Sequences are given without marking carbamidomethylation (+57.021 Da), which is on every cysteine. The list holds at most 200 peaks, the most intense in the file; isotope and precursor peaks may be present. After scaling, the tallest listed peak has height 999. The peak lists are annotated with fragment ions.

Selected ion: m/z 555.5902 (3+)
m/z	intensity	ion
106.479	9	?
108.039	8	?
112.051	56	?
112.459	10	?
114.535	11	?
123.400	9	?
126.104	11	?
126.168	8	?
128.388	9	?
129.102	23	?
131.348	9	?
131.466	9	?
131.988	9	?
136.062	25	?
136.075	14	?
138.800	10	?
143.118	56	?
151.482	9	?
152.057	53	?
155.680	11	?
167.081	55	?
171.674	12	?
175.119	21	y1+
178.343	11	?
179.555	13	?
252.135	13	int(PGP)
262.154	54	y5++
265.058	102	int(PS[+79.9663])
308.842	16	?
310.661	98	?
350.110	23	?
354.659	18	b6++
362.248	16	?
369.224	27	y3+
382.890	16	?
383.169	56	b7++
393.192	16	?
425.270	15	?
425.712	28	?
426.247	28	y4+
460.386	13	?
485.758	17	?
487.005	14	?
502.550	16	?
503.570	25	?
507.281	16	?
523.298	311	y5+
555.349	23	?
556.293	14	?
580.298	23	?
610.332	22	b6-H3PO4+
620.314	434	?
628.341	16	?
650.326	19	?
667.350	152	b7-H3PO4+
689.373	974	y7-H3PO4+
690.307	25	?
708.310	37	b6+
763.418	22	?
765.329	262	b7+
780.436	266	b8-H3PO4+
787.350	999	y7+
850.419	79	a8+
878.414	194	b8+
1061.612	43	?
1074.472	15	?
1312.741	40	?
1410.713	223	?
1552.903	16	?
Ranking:
* KNS[+79.9663]LGQGIPS[+79.9663]PGPPR [secure]
Mods: phosphorylation on S3 and phosphorylation on S10
Chemical formula: C65H111N21O26P2
Explained intensity: 68%
Cleavages seen: 7 of 14
Measured neutral mass: 1663.749 Da
Order taken from the database: K1-Q6, P9-S10

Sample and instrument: The origin of the sample is Exaiptasia diaphana. The sample: material: whole anemones; extract: TiO2 phosphopeptide enrichment after high pH fractionation. The peptides come from proteins digested with trypsin. Multiply charged fragments may be listed at their singly charged m/z, since the data were charge-deconvoluted.